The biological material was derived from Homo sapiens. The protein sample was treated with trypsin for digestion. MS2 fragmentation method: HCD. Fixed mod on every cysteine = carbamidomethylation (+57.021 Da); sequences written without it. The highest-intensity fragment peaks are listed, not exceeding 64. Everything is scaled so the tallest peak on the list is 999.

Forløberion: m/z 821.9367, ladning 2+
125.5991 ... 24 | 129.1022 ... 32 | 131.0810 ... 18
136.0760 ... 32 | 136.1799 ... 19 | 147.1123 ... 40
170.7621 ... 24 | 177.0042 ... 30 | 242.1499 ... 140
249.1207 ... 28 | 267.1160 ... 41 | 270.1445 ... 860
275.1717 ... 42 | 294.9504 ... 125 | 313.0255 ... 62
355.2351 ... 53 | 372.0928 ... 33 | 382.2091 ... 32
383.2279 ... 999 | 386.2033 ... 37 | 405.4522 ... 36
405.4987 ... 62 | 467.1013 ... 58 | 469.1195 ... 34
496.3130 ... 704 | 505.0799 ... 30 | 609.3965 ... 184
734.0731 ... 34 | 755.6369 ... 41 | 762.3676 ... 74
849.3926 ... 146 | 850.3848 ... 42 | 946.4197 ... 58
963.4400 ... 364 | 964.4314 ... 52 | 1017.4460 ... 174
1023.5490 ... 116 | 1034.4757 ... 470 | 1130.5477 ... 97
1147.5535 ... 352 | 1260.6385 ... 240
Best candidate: [+42.0106]-NLLLLANSTEEQQK
Confidence: 0.99
Other candidates: none found
Modified residues: acetylation on the N-terminus | Calculated monoisotopic mass: 1641.8574 Da | Precursor error: +0.9 ppm | Share of listed intensity explained: 82% | Protein match: Rho-associated protein kinase 2 (ROCK2, O75116) | Species: Homo sapiens | Observed mass: 1641.859 Da
Annotated peaks: y1-H2O = 129.1022, y1 = 147.1123, a2 = 242.1499, b2 = 270.1445, y2 = 275.1717, a3 = 355.2351, b3 = 383.2279, y3-NH3 = 386.2033, b4 = 496.3130, b5 = 609.3965, y6 = 762.3676, y7 = 849.3926, y8-NH3 = 946.4197, y8 = 963.4400, y9-NH3 = 1017.4460, y9 = 1034.4757, y10 = 1147.5535, y11 = 1260.6385